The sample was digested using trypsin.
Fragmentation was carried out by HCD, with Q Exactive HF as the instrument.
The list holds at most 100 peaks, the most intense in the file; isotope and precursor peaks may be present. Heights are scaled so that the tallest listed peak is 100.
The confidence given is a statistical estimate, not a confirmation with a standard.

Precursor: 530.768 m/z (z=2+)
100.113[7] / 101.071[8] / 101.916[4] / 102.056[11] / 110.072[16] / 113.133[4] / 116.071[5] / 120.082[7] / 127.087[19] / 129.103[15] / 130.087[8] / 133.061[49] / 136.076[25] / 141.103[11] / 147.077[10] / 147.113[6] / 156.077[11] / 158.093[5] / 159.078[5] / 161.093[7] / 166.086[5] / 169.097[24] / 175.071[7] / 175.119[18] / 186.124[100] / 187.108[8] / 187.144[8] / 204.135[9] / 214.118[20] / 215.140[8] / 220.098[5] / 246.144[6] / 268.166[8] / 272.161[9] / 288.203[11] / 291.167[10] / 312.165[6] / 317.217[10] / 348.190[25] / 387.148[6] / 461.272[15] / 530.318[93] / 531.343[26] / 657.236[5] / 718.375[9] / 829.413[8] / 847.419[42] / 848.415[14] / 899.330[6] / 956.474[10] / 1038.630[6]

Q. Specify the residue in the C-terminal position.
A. Lysine [K].

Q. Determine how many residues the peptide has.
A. 10 residues.

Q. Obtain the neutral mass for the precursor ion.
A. Applying (m/z − 1.00728) × 2 yields 1059.521 Da.

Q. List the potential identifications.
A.
1) NVEEQIGSGK, 99%

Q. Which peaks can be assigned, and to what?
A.
147.113 → y_1+
204.135 → y_2+
291.167 → y_3+
348.190 → y_4+
461.272 → y_5+
718.375 → y_7+
847.419 → y_8+
214.118 → b_2+
129.103 → y_1-H2O+
130.087 → y_1-NH3+
187.108 → y_2-NH3+
829.413 → y_8-H2O+
186.124 → a_2+
101.071 → Imm-Q
102.056 → Imm-E
848.415 → y_8+ isotope

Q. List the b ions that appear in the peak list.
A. b2.

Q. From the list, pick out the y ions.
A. y1, y2, y3, y4, y5, y7 and y8.